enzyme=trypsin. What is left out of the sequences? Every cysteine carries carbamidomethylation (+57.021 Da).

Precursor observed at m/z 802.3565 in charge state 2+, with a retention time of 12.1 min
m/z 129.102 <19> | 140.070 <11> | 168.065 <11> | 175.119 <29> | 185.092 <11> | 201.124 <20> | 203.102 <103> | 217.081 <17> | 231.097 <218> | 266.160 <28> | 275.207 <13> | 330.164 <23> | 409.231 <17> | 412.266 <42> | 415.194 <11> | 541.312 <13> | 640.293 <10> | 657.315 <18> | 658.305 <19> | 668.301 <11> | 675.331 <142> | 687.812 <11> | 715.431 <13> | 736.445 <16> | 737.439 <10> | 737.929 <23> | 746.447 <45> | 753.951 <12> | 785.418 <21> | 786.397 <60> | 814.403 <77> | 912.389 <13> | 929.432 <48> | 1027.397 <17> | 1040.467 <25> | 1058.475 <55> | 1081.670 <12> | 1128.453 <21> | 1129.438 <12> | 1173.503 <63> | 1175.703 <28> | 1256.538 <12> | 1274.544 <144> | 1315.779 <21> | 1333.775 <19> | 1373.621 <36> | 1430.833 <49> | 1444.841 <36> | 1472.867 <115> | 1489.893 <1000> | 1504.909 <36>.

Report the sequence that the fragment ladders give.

Precursor (2+) at m/z 802.3565: neutral mass 1602.698 Da.

From the C-terminus, the y series, with water plus one proton (19.018) as its origin:
y2 275.207: +256.189 = possibly K + K
y3 412.266: +137.059 = H
y4 541.312: +129.046 = E
y? 814.403: +273.091 = an unread stretch
y? 929.432: +115.029 = D
y? 1058.475: +129.043 = E
y? 1173.503: +115.028 = D
y? 1274.544: +101.041 = T
y? 1373.621: +99.077 = V
Subtract the last y ion from the whole peptide (MH+): 230.08 = possibly E + T (order not shown)

b series, read from the N-terminus, starting from a proton (1.007):
b2 231.097: +230.090 = possibly E + T, or M + V (order not shown)
b3 330.164: +99.067 = V

That gives <230.090>VTDED<273.091>EH<256.189>; these steps do not settle the rest.

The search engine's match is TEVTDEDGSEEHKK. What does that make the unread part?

TE weighs 230.090, for the gap of 230.090.
GSE weighs 273.096, for the gap of 273.091.
KK weighs 256.190, for the gap of 256.189.
Its calculated mass is 1602.701 Da, and the precursor gives 1602.698.

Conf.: 99%
Peak identities:
b_2 231.097
y_11 1274.544
a_2 203.102
y_7 814.403
y_10 1173.503
y_9 1058.475
y_8 929.432
y_3 412.266
y_12 1373.621
y_9-H2O 1040.467
b_3 330.164
y_1-H2O 129.102
y_2 275.207
y_4 541.312
y_11-H2O 1256.538